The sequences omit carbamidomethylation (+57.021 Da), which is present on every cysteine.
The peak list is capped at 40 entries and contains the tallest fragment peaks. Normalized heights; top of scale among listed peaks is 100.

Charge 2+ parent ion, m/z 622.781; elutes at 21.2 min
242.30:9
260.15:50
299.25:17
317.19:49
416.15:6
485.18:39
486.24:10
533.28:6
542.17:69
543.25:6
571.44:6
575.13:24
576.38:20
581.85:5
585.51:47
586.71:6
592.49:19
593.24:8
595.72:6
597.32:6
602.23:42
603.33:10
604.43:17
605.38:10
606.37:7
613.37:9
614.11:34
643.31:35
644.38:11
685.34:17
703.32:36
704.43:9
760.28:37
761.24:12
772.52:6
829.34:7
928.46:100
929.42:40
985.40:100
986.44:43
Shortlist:
1. SGDRGETGPAGPSG [99%]
Molecular formula: C48H77N17O22
Theoretical neutral mass: 1243.5429 Da
Backbone bonds with an ion: 8 of 13
From protein: Collagen alpha-1(III) chain (Col3a1, P08121)
Position in protein: 1060-1073
Termini: one end was not made by the enzyme
Order taken from the database: S1-R4, P9-A10, P12-S13
Annotation: 260.15 y(3) | 317.19 y(4) | 485.18 y(6) | 542.17 y(7) | 643.31 y(8) | 772.52 y(9) | 416.15 b(4) | 602.23 b(6) | 703.32 b(7) | 760.28 b(8) | 928.46 b(10) | 585.51 b(13)++ | 685.34 b(7)-H2O | 985.40 y(11) or b(11) | 614.11 prec-H2O++ | 486.24 y(6) isotope | 543.25 y(7) isotope | 603.33 b(6) isotope | 644.38 y(8) isotope | 704.43 b(7) isotope | 761.24 b(8) isotope | 929.42 b(10) isotope

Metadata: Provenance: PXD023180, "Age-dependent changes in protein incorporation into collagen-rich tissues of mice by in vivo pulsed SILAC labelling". The sample originates from Mus musculus. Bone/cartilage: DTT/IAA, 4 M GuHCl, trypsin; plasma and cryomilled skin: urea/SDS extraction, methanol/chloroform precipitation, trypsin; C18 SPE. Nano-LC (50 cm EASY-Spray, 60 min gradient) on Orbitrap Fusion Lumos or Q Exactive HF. Sample conditions: treatment: pulsed SILAC heavy lysine diet. Protease: trypsin. Fragmentation mode: CID. MS2 resolution: low (0.5 m/z tolerance).